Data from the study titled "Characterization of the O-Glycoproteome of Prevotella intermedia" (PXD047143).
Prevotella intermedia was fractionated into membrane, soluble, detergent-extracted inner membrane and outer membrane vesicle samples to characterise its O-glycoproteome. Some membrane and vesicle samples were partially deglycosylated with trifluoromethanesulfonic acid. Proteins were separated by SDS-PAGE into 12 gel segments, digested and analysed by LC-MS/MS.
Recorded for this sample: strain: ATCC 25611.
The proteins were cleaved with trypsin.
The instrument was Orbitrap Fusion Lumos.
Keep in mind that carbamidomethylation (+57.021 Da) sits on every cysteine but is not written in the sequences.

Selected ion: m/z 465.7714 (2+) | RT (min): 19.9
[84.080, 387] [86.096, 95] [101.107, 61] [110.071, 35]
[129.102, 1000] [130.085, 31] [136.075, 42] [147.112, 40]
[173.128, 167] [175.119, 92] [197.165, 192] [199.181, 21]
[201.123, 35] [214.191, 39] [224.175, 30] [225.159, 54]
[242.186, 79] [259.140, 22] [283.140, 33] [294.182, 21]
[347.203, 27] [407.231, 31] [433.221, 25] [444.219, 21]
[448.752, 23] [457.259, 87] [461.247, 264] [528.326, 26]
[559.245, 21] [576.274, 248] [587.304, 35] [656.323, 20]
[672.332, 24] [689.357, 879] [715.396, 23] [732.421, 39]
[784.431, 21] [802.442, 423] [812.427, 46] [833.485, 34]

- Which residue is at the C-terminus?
  K, that is, lysine.

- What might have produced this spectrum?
  KIIWNEK
Conf.: 0.95
Alternative assignments: none found

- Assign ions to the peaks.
  147.112: y1 | 576.274: y4 | 689.357: y5 | 802.442: y6 | 242.186: b2 | 784.431: b6 | 129.102: y1-H2O | 130.085: y1-NH3 | 559.245: y4-NH3 | 672.332: y5-NH3 | 224.175: b2-H2O | 225.159: b2-NH3 | 101.107: a1 | 214.191: a2 | 457.259: parent-NH3++ | 84.080: immonium K-NH3 | 86.096: immonium L/I

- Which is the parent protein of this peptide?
  Uncharacterized protein (D2S45_00045, A0A3R7XZK9), residues 444 to 450.

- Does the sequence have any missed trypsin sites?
  After K1; 1 in total.

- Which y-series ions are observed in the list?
  y1, y4, y5 and y6.

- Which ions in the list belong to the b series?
  b2 and b6.